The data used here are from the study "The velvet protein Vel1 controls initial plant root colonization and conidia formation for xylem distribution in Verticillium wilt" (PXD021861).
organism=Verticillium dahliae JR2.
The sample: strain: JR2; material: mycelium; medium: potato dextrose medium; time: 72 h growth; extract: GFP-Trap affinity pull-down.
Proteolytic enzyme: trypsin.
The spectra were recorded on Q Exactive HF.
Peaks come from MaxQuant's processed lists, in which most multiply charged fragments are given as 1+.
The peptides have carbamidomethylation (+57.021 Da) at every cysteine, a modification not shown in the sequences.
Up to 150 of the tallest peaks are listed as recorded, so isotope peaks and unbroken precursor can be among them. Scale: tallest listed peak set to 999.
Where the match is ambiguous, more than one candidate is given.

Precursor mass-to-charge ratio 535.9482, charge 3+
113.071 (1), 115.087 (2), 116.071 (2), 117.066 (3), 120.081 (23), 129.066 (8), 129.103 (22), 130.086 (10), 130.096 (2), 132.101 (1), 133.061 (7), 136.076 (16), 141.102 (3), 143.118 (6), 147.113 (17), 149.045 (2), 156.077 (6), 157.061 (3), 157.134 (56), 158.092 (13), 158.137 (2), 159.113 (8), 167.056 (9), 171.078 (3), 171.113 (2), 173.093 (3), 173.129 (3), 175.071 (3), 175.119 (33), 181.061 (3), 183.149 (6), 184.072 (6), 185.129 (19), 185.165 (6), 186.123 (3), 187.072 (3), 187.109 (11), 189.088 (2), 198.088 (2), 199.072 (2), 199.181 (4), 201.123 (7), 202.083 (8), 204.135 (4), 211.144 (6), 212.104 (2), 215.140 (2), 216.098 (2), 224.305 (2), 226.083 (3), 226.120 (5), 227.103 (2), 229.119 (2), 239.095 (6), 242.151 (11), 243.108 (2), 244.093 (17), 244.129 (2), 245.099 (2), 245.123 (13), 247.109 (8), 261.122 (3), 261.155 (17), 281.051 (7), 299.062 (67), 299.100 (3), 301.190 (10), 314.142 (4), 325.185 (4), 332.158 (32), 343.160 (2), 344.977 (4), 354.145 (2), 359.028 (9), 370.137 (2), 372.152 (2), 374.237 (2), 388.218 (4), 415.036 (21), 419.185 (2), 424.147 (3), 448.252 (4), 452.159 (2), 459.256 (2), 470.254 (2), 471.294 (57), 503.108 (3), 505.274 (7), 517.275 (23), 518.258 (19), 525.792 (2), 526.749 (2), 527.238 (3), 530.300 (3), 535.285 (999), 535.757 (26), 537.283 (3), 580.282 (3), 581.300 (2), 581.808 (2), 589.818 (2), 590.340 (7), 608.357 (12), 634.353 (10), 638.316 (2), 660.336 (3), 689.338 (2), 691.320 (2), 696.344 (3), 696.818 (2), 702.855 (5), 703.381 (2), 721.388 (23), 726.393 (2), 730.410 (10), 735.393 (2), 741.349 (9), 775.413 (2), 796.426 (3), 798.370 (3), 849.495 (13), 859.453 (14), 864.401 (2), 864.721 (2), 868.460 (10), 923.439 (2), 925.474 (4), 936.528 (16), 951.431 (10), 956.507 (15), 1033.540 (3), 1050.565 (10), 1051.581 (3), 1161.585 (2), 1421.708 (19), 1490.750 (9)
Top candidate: ALGADQNSGALHPLNK
Estimated probability: 99%
Modifications: none
Calculated monoisotopic mass: 1604.8271 Da
Precursor error: -2.7 ppm
Intensity explained: 17%
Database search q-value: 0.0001
Observed mass: 1604.823 Da
Order not shown by the fragments: A1-L2, A4-D5, G9-L11
Explained peaks: 129.103 = y1-H2O+; 130.086 = y1-NH3+; 147.113 = y1+; 157.134 = a2+; 158.137 = a2+ M+1; 185.129 = b2+; 198.088 = SGA-H2O internal; 216.098 = SGA internal; 242.151 = b3+; 244.093 = GAD internal; 244.129 = y2-NH3+; 245.099 = GAD internal M+1; 261.155 = y2+; 325.185 = PLN internal; 372.152 = GADQ internal; 374.237 = y3+; 471.294 = y4+; 517.275 = y10-NH3++; 525.792 = y10++; 581.300 = y11-NH3++; 589.818 = y11++; 608.357 = y5+; 702.855 = y14-NH3++; 849.495 = y8+; 936.528 = y9+; 1033.540 = y10-NH3+; 1050.565 = y10+; 1421.708 = y14+